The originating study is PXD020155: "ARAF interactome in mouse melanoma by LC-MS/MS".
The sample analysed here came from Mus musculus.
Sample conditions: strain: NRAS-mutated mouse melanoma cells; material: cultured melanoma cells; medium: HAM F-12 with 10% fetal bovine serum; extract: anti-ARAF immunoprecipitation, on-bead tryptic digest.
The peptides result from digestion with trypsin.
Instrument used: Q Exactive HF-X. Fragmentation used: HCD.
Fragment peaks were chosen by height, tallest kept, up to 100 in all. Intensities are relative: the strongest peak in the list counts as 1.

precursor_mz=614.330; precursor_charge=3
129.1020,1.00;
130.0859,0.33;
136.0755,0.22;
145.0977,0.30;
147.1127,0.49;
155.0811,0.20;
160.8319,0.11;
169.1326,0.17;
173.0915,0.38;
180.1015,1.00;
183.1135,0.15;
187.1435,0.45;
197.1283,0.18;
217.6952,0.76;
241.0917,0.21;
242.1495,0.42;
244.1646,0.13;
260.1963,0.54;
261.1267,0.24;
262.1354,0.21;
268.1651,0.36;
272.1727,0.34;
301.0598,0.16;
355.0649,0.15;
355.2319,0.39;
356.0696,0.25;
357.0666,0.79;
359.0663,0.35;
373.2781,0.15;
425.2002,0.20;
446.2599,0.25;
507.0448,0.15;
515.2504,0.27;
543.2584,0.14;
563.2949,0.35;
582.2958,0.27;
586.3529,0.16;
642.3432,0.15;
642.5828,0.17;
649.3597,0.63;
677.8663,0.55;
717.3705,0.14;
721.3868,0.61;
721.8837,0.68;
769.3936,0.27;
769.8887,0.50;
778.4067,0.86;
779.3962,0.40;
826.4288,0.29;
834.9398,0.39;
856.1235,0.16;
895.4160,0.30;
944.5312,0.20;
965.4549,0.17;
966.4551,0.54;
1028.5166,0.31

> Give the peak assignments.
147.1127 is y_1 +K | 260.1963 is y_2 +L | 446.2599 is y_4 +GE | 944.5312 is y_8 | 649.3597 is y_12++ | 677.8663 is y_13++ +G | 721.3868 is y_14++ +S | 778.4067 is y_15++ +N | 834.9398 is y_16++ +L | 173.0915 is b_2 +AT | 769.3936 is b_9 | 129.1020 is y_1-H2O | 130.0859 is y_1-NH3 | 769.8887 is y_15-NH3++ | 826.4288 is y_16-NH3++ | 155.0811 is b_2-H2O | 268.1651 is b_3-H2O | 145.0977 is a_2 | 721.8837 is y_14++ 13C

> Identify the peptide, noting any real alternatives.
#1 ATLNSGPGAQQKEIGELK - very strong

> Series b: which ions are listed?
b2 and b9.

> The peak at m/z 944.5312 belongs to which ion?
That's y_8 at m/z 944.5312, in other words the last 8 residues (QKEIGELK), charge 1+.

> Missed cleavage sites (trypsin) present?
It contains 1, located after K12.

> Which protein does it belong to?
CAP-Gly domain-containing linker protein 2 (Clip2, Q9Z0H8), residues 634 to 651 (shared; other genes: 1).